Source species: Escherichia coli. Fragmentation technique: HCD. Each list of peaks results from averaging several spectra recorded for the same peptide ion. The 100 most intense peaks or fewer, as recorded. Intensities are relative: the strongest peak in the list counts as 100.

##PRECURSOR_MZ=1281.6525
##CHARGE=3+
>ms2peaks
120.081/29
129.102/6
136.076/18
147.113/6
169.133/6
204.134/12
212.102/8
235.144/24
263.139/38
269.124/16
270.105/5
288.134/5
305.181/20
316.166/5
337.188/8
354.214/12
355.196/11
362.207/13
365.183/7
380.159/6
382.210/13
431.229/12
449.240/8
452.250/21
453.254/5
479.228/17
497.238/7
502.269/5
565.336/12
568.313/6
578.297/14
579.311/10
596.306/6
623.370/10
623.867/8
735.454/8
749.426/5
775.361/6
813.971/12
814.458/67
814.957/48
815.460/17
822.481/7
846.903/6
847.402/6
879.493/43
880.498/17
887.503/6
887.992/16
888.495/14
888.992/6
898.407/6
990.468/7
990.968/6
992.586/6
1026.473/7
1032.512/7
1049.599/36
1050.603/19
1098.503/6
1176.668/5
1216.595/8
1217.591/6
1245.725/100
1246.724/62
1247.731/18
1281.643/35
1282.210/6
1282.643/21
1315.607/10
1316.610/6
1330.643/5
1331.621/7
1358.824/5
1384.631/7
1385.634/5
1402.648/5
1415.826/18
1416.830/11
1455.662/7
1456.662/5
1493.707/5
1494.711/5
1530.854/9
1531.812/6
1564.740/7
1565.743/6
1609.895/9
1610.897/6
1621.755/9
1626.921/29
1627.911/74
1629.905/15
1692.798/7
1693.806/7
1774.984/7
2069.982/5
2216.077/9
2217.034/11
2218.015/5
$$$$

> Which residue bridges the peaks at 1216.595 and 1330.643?
Gap 114.048: asparagine (N), residue mass 114.043.

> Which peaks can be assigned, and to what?
Imm-F = 120.08; y1-H2O = 129.10; Imm-Y = 136.08; y1 = 147.11; y2 = 204.13; a2 = 235.14; b2 = 263.14; PN(+0.98)G internal = 270.11; y3 = 305.18; AFP internal = 316.17; b3 = 362.21; b4-H2O = 431.23; b4 = 449.24; y4 = 452.25; y4 iso1 = 453.25; y5 = 565.34; a5 = 568.31; b5-H2O = 578.30; PN(+0.98)GLPV internal = 579.31; b5 = 596.31; y13++ = 623.37; y13++ iso1 = 623.87; y17++ = 814.46; y17++ iso1 = 814.96; y17++ iso2 = 815.46; y8 = 822.48; b16++ = 846.90; b16++ iso1 = 847.40; y9 = 879.49; y9 iso1 = 880.50; y18++ = 887.99; y18++ iso1 = 888.50; y18++ iso2 = 888.99; b19-H2O++ = 990.47; b19-H2O++ iso1 = 990.97; y10 = 992.59; b20-NH3++ = 1026.47; y11 = 1049.60; y11 iso1 = 1050.60; b11 = 1216.60; b11 iso1 = 1217.59; y13 = 1245.73; y13 iso1 = 1246.72; y13 iso2 = 1247.73; precursor+++ = 1281.64; b12 = 1330.64; y15 = 1415.83; y15 iso1 = 1416.83; b13 = 1493.71; b13 iso1 = 1494.71; y16 = 1530.85; b14 = 1564.74; b14 iso1 = 1565.74; y17-H2O = 1609.90; y17-H2O iso1 = 1610.90; b15 = 1621.76; y17 = 1627.91; b16 = 1692.80; b16 iso1 = 1693.81; y18 = 1774.98

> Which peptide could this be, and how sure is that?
{"YVVSFPEGTHVNYAGAFASAFPN(+0.98)GLPVGIGSGLLFTGK": 0.99}

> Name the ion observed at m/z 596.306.
You are looking at b5 at m/z 596.306, which corresponds to the first 5 residues (YVVSF), charge 1+.

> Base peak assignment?
mz=1245.725; ion=y13; description=the last 13 residues (PVGIGSGLLFTGK), charge 1+

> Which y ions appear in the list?
y1, y2, y3, y4, y5, y8, y9, y10, y11, y13, y15, y16, y17 and y18.